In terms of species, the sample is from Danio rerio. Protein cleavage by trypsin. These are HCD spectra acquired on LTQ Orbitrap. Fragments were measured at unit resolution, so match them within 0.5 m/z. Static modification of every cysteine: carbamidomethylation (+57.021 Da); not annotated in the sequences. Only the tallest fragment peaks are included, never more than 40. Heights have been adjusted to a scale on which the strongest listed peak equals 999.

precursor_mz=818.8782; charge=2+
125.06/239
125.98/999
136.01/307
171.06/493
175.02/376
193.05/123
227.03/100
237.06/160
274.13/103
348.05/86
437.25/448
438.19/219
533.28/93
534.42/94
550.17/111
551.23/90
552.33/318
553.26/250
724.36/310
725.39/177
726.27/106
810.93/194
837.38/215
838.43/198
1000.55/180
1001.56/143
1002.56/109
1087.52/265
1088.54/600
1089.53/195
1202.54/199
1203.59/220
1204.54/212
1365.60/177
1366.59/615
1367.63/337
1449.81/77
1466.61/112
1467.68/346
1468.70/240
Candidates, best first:
1) (ac)-KTYDSYLGDDYVR, probability 0.90
Mods: acetylation on the N-terminus; Formula: C73H105N17O26; Monoisotopic mass: 1635.7417 Da; Intensity explained: 43%; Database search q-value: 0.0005; Neutral mass: 1635.742 Da; Order not shown by the fragments: G8-D9
Ions assigned: 136.01: Y immonium, 171.06: b1, 175.02: y1, 274.13: y2, 437.25: y3, 533.28: b4-NH3, 534.42: b9-H2O^2+ or y4-H2O, 550.17: b4, 552.33: y4, 724.36: y6, 725.39: y6 isotope, 837.38: y7, 1000.55: y8, 1001.56: y8 isotope, 1087.52: y9, 1202.54: y10, 1365.60: y11, 1449.81: y12-NH3, 1466.61: y12